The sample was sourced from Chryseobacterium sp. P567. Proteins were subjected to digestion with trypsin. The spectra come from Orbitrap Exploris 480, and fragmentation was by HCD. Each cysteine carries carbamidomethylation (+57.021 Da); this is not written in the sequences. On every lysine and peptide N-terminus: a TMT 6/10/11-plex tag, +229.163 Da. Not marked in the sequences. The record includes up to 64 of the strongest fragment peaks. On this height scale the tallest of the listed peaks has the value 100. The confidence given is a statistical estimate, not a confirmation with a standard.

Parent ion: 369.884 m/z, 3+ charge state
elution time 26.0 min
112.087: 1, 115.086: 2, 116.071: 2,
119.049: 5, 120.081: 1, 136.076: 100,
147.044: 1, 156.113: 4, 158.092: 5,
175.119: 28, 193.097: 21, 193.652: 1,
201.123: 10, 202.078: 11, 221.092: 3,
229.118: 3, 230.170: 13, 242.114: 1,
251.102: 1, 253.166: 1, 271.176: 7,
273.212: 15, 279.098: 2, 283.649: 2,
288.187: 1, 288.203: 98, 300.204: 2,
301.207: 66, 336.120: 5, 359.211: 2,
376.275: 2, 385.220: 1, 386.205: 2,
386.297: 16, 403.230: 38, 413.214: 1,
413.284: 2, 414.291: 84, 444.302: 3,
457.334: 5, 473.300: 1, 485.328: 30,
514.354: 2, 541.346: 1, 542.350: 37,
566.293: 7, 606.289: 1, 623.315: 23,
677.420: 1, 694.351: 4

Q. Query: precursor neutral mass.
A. The m/z less the proton mass (1.00728), all multiplied by 3, is 1106.630 Da.

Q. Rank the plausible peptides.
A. ALAGYDIR, 99%

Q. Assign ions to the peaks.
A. 136.08 (Imm-Y), 288.20 (y2), 414.29 (b2), 301.21 (b1), 403.23 (y3), 542.35 (b4), 485.33 (b3), 175.12 (y1), 623.32 (y5), 193.10 (int. GY-28), 386.30 (a2), 273.21 (a1), 230.17 (whole tag), 201.12 (int. DI-28), 566.29 (y4), 271.18 (y2-17), 158.09 (y1-17), 336.12 (int. GYD), 457.33 (a3), 694.35 (y6), 221.09 (int. GY), 229.12 (int. DI), 279.10 (int. YD), 386.21 (y3-17), 283.65 (y4^2), 514.35 (a4), 112.09 (Imm-R-17), 251.10 (int. YD-28), 385.22 (y3-18), 606.29 (y5-17)

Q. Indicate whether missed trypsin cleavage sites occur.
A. No.

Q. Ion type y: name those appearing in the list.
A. y1, y2, y3, y4, y5 and y6.

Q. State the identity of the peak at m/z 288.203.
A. m/z 288.203 is due to y2, that is, the last 2 residues (IR), charge 1+.

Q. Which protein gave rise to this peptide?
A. Tetratricopeptide repeat protein (EU348_01945, A0A411DI06, Chryseobacterium indologenes), residues 242 to 249.